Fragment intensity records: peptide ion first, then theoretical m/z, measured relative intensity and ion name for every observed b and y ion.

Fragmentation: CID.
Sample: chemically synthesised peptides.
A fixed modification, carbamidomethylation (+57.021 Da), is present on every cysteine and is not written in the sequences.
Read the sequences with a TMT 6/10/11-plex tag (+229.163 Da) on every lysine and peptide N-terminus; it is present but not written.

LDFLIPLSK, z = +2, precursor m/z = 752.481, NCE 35
343.254 : 5% (b(1))
376.276 : 6% (y(1))
458.281 : 24% (b(2))
463.308 : 6% (y(2))
576.392 : 2% (y(3))
605.350 : 9% (b(3))
673.445 : 100% (y(4))
718.434 : 30% (b(4))
786.529 : 13% (y(5))
831.518 : 83% (b(5))
899.613 : 7% (y(6))
928.570 : 1% (b(6))
1041.655 : 4% (b(7))
1046.681 : 22% (y(7))
1128.687 : 1% (b(8))
1161.708 : 9% (y(8))

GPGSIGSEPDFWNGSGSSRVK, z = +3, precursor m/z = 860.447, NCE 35
287.192 : 2% (b(1))
359.742 : 1% (y(4)++)
376.276 : 8% (y(1))
431.769 : 1% (y(6)++)
441.266 : 1% (b(3))
475.344 : 5% (y(2))
503.796 : 2% (y(8)++)
528.298 : 7% (b(4))
560.817 : 2% (y(9)++)
631.445 : 1% (y(3))
641.382 : 8% (b(5))
653.857 : 5% (y(10)++)
698.403 : 5% (b(6))
718.477 : 9% (y(4))
727.391 : 100% (y(11)++)
785.435 : 8% (b(7))
805.509 : 2% (y(5))
833.431 : 54% (y(13)++)
897.952 : 3% (y(14)++)
914.478 : 29% (b(8))
941.468 : 4% (y(15)++)
949.563 : 2% (y(7))
969.979 : 6% (y(16)++)
1006.584 : 6% (y(8))
1026.521 : 6% (y(17)++)
1052.998 : 5% (b(19)++)
1070.037 : 2% (y(18)++)
1102.532 : 5% (b(20)++)
1120.627 : 7% (y(9))
1126.558 : 33% (b(10))
1147.074 : 15% (y(20)++)
1273.626 : 5% (b(11))
1306.707 : 3% (y(10))
1453.775 : 3% (y(11))
1459.706 : 1% (b(12))
1665.855 : 2% (y(13))

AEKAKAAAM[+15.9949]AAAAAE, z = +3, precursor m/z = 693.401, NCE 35
219.098 : 7% (y(2))
650.281 : 7% (y(7))
679.442 : 13% (b(7)++)
714.961 : 20% (b(8)++)
788.478 : 20% (b(9)++)
792.356 : 13% (y(9))
823.997 : 27% (b(10)++)
824.976 : 7% (y(13)++)
859.516 : 67% (b(11)++)
863.393 : 27% (y(10))
895.034 : 87% (b(12)++)
930.553 : 100% (b(13)++)
966.071 : 27% (b(14)++)

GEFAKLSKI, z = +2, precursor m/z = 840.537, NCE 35
287.192 : 4% (b(1))
416.234 : 16% (b(2))
489.360 : 13% (y(2))
496.302 : 6% (b(5)++)
523.871 : 5% (y(5)++)
552.845 : 6% (b(6)++)
559.389 : 7% (y(6)++)
563.303 : 14% (b(3))
576.392 : 33% (y(3))
596.361 : 6% (b(7)++)
632.923 : 34% (y(7)++)
634.340 : 15% (b(4))
689.476 : 28% (y(4))
697.445 : 15% (y(8)++)
774.990 : 100% (b(8)++)
991.598 : 35% (b(5))
1046.734 : 17% (y(5))
1104.682 : 29% (b(6))
1117.771 : 17% (y(6))
1191.714 : 14% (b(7))
1264.839 : 19% (y(7))
1393.882 : 5% (y(8))

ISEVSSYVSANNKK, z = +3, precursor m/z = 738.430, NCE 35
343.254 : 30% (b(1))
367.270 : 4% (y(2)++)
376.276 : 46% (y(1))
424.292 : 39% (y(3)++)
430.286 : 13% (b(2))
481.313 : 15% (y(4)++)
516.832 : 20% (y(5)++)
559.329 : 80% (b(3))
560.348 : 37% (y(6)++)
609.882 : 100% (y(7)++)
658.397 : 48% (b(4))
691.414 : 24% (y(8)++)
733.534 : 7% (y(2))
745.429 : 13% (b(5))
778.446 : 41% (y(10)++)
827.980 : 22% (y(11)++)
832.461 : 26% (b(6))
847.577 : 15% (y(3))
892.501 : 28% (y(12)++)
919.507 : 33% (b(13)++)
936.017 : 50% (y(13)++)
961.620 : 20% (y(4))
995.525 : 17% (b(7))
1032.657 : 33% (y(5))
1094.593 : 11% (b(8))
1119.689 : 26% (y(6))
1181.625 : 9% (b(9))
1218.757 : 9% (y(7))
1366.705 : 2% (b(11))

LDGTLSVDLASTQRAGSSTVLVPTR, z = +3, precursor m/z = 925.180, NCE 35
343.254 : 7% (b(1))
373.219 : 12% (y(3))
458.281 : 35% (b(2))
472.288 : 5% (y(4))
515.303 : 3% (b(3))
585.372 : 5% (y(5))
616.350 : 8% (b(4))
622.359 : 2% (y(12)++)
684.440 : 3% (y(6))
686.389 : 3% (y(13)++)
729.434 : 12% (b(5))
736.913 : 2% (y(14)++)
780.429 : 3% (y(15)++)
785.488 : 3% (y(7))
816.466 : 15% (b(6))
843.965 : 7% (b(14)++)
872.520 : 85% (y(8))
879.483 : 3% (b(15)++)
907.994 : 5% (b(16)++)
915.535 : 7% (b(7))
930.003 : 3% (y(18)++)
951.510 : 3% (b(17)++)
959.552 : 3% (y(9))
979.537 : 5% (y(19)++)
995.026 : 2% (b(18)++)
1016.573 : 10% (y(10))
1023.053 : 15% (y(20)++)
1030.562 : 70% (b(8))
1045.550 : 10% (b(19)++)
1079.595 : 10% (y(21)++)
1087.611 : 15% (y(11))
1095.084 : 20% (b(20)++)
1130.119 : 5% (y(22)++)
1143.646 : 10% (b(9))
1151.626 : 35% (b(21)++)
1158.630 : 100% (y(23)++)
1201.160 : 33% (b(22)++)
1214.683 : 7% (b(10))
1216.143 : 20% (y(24)++)
1300.211 : 8% (b(24)++)
1301.715 : 10% (b(11))
1371.770 : 3% (y(13))

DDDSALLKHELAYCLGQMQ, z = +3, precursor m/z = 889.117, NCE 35
278.117 : 6% (y(2))
345.197 : 13% (b(1))
460.224 : 16% (b(2))
463.197 : 6% (y(4))
575.251 : 26% (b(3))
576.281 : 13% (y(5))
658.877 : 42% (b(8)++)
662.283 : 6% (b(4))
727.406 : 42% (b(9)++)
733.320 : 6% (b(5))
736.312 : 23% (y(6))
791.927 : 45% (b(10)++)
846.404 : 23% (b(6))
848.470 : 100% (b(11)++)
899.375 : 10% (y(7))
959.488 : 3% (b(7))
965.520 : 97% (b(13)++)
967.016 : 16% (y(14)++)
970.412 : 6% (y(8))
1045.535 : 26% (b(14)++)
1046.050 : 45% (y(16)++)
1083.496 : 13% (y(9))
1102.077 : 71% (b(15)++)
1103.563 : 6% (y(17)++)
1130.588 : 39% (b(16)++)
1161.077 : 6% (y(18)++)
1194.617 : 77% (b(17)++)
1260.137 : 26% (b(18)++)
1316.746 : 3% (b(8))
1349.598 : 6% (y(11))

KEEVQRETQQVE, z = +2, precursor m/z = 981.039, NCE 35
558.786 : 1% (y(9)++)
587.428 : 19% (b(1))
614.874 : 8% (b(6)++)
679.396 : 8% (b(7)++)
687.828 : 2% (y(11)++)
716.471 : 26% (b(2))
729.919 : 11% (b(8)++)
793.949 : 41% (b(9)++)
845.513 : 25% (b(3))
857.978 : 95% (b(10)++)
889.437 : 9% (y(7))
907.512 : 100% (b(11)++)
944.582 : 11% (b(4))
1017.496 : 5% (y(8))
1072.640 : 12% (b(5))
1116.564 : 25% (y(9))
1228.741 : 6% (b(6))
1245.607 : 14% (y(10))
1357.784 : 6% (b(7))
1374.650 : 15% (y(11))
1458.832 : 2% (b(8))
1586.890 : 2% (b(9))
1714.949 : 1% (b(10))

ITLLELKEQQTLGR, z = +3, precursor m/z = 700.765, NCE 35
343.254 : 20% (b(1))
345.224 : 3% (y(3))
444.302 : 12% (b(2))
446.272 : 5% (y(4))
557.386 : 16% (b(3))
574.331 : 6% (y(5))
594.849 : 11% (y(8)++)
635.431 : 47% (b(7)++)
651.391 : 64% (y(9)++)
670.470 : 21% (b(4))
715.912 : 18% (y(10)++)
763.982 : 13% (b(9)++)
772.454 : 16% (y(11)++)
799.513 : 25% (b(5))
828.011 : 24% (b(10)++)
828.996 : 10% (y(12)++)
831.432 : 15% (y(7))
878.535 : 21% (b(11)++)
879.520 : 100% (y(13)++)
912.597 : 14% (b(6))
935.077 : 17% (b(12)++)
963.587 : 45% (b(13)++)
1188.690 : 2% (y(8))
1301.774 : 1% (y(9))
1430.816 : 2% (y(10))

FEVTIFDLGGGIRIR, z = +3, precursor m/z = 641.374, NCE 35
222.656 : 1% (y(3)++)
288.203 : 4% (y(2))
336.219 : 4% (y(6)++)
364.730 : 7% (y(7)++)
377.239 : 10% (b(1))
421.272 : 100% (y(8)++)
444.304 : 5% (y(3))
478.785 : 7% (y(9)++)
506.281 : 14% (b(2))
552.320 : 58% (y(10)++)
557.388 : 9% (y(4))
605.350 : 16% (b(3))
608.862 : 5% (y(11)++)
614.410 : 27% (y(5))
659.385 : 17% (y(12)++)
671.431 : 7% (y(6))
706.397 : 15% (b(4))
708.920 : 8% (y(13)++)
728.453 : 9% (y(7))
773.441 : 12% (y(14)++)
817.959 : 22% (b(13)++)
819.481 : 27% (b(5))
841.537 : 11% (y(8))
874.501 : 17% (b(14)++)
956.564 : 2% (y(9))
966.550 : 4% (b(6))
1081.577 : 43% (b(7))
1103.632 : 1% (y(10))